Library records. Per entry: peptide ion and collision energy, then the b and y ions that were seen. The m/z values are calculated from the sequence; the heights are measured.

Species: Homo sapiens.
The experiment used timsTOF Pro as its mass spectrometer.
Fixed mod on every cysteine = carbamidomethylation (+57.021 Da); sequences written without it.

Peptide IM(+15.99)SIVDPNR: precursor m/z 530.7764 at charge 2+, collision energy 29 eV
261.127: 17 b2
348.159: 21 b3
386.215: 75 y3
461.243: 8 b4
501.242: 17 y4
600.310: 56 y5
675.338: 15 b6
713.394: 28 y6
800.426: 100 y7
947.461: 11 y8

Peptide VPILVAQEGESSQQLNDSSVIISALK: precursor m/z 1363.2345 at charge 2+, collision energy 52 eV
423.297: 13 b4
522.365: 64 b5
531.350: 44 y5
917.567: 100 y9
1036.567: 29 b10
1146.636: 13 y11
1387.779: 58 y13

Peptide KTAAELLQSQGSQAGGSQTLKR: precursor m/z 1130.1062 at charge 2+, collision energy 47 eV
501.267: 87 b5
614.351: 18 b6
645.404: 40 y5
727.435: 47 b7
846.479: 45 y8
917.516: 55 y9
1070.584: 40 b10
1127.605: 100 b11
1132.607: 62 y11
1189.628: 71 y12
1214.638: 38 b12
1317.687: 98 y13
1532.778: 18 y15

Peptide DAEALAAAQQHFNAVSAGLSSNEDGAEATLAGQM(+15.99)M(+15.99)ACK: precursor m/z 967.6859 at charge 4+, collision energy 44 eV
316.114: 36 b3
378.181: 33 y3
387.151: 49 b4
464.688: 66 y8++
500.235: 74 b5
525.216: 95 y4
571.272: 64 b6
627.299: 100 b12++
642.309: 30 b7
672.251: 68 y5
684.321: 30 b13++
713.346: 13 b8
719.839: 83 b14++
769.373: 64 b15++
793.336: 37 y15++
857.331: 72 y7
928.369: 34 y8
1020.493: 37 b21++
1041.453: 64 y9
1086.964: 45 y21++
1213.537: 28 y11
1215.533: 14 y24++
1253.591: 43 b12
1342.580: 13 y12

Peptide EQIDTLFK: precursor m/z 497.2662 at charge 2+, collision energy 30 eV
258.108: 34 b2
294.181: 41 y2
407.265: 83 y3
508.313: 54 y4
623.340: 100 y5
736.424: 37 y6
864.483: 42 y7

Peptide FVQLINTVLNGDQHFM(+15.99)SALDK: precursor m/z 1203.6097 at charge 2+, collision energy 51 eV
262.140: 74 y2
375.203: 95 b3
446.261: 74 y4
488.287: 100 b4
533.293: 56 y5
601.371: 87 b5
680.328: 22 y6
715.414: 44 b6
816.461: 37 b7
827.397: 52 y7
915.530: 43 b8
964.456: 23 y8
1028.614: 52 b9
1092.514: 22 y9
1207.541: 11 y10
1264.563: 26 y11
1314.705: 26 b12
1378.606: 33 y12
1491.690: 52 y13
1590.758: 13 y14
1691.806: 11 y15

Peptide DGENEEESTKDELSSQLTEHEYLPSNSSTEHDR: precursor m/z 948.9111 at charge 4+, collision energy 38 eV
372.667: 55 y6++
473.205: 57 y8++
516.721: 52 y9++
556.247: 20 y4
565.247: 100 y10++
657.295: 35 y5
674.226: 41 b6
703.321: 53 y12++
738.802: 50 b13++
831.359: 22 y7
889.864: 42 b16++
945.402: 66 y8
946.406: 24 b17++
951.417: 79 y16++
1007.959: 21 y17++
1071.988: 40 y18++
1115.504: 47 y19++
1129.487: 58 y10
1276.033: 60 b22++
1332.575: 42 b23++
1560.205: 69 y27++

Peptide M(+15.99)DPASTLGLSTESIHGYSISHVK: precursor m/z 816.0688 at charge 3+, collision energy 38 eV
246.181: 96 y2
263.070: 48 b2
360.122: 73 b3
383.240: 18 y3
417.229: 14 y7++
431.159: 71 b4
470.272: 39 y4
514.270: 88 y9++
518.192: 44 b5
570.812: 32 y10++
583.356: 23 y5
614.328: 46 y11++
619.239: 41 b6
670.388: 12 y6
729.373: 66 y13++
732.323: 41 b7
772.889: 41 y14++
789.345: 18 b8
807.377: 27 b16++
829.431: 22 y15++
833.452: 24 y7
857.942: 27 y16++
890.473: 22 y8
902.429: 6 b9
914.484: 100 y17++
965.007: 25 y18++
989.461: 18 b10
1008.523: 85 y19++
1027.532: 33 y9
1044.042: 18 y20++
1092.568: 56 y21++
1219.551: 26 b12
1227.648: 14 y11
1419.667: 12 b14
1457.738: 22 y13
1544.770: 20 y14

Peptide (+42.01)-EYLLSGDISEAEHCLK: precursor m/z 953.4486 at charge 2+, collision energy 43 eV
260.197: 15 y2
335.124: 66 b2
420.228: 16 y3
448.208: 100 b3
557.286: 6 y4
561.292: 44 b4
648.324: 52 b5
686.329: 38 y5
705.345: 6 b6
757.366: 49 y6
820.372: 14 b7
886.409: 32 y7
933.456: 55 b8
973.441: 47 y8
1086.525: 36 y9
1201.552: 25 y10
1258.573: 29 y11
1345.605: 36 y12
1458.689: 26 y13

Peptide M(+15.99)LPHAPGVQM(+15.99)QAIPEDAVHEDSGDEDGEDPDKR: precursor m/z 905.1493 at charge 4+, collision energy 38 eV
303.214: 75 y2
358.180: 58 b3
380.185: 55 y6++
474.242: 65 b9++
515.294: 57 y4
547.760: 74 b10++
566.276: 77 b5
611.789: 71 b11++
630.321: 59 y5
647.308: 100 b12++
660.271: 63 y12++
703.850: 75 b13++
819.418: 44 b8
850.835: 80 y15++
947.477: 27 b9
1060.454: 25 y9
1092.514: 60 b20++
1094.512: 62 b10
1106.449: 86 y20++
1162.991: 51 y21++
1175.481: 36 y10
1198.510: 36 y22++

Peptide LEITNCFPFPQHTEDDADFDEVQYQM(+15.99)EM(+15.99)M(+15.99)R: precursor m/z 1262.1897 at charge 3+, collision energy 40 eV
469.190: 43 y3
696.783: 49 y10++
745.268: 48 y5
873.326: 58 y6
878.408: 50 b7
1036.390: 11 y7
1065.957: 45 b18++
1139.491: 40 b19++
1164.448: 23 y8
1263.517: 100 y9

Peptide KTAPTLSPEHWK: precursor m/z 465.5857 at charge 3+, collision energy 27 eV
301.187: 35 b3
333.192: 21 y2
348.677: 62 y5++
398.240: 30 b4
470.251: 78 y3
499.287: 61 b5
547.785: 58 y9++
599.294: 47 y4
612.372: 56 b6
624.822: 37 b11++
696.346: 94 y5
783.378: 32 y6
896.462: 100 y7
925.499: 34 b9
997.510: 34 y8
1094.563: 7 y9

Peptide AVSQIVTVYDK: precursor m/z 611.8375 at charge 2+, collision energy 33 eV
262.140: 47 y2
386.203: 46 b4
425.203: 51 y3
499.287: 27 b5
524.271: 44 y4
625.319: 94 y5
699.404: 30 b7
724.388: 32 y6
837.472: 90 y7
965.530: 46 y8
1052.562: 100 y9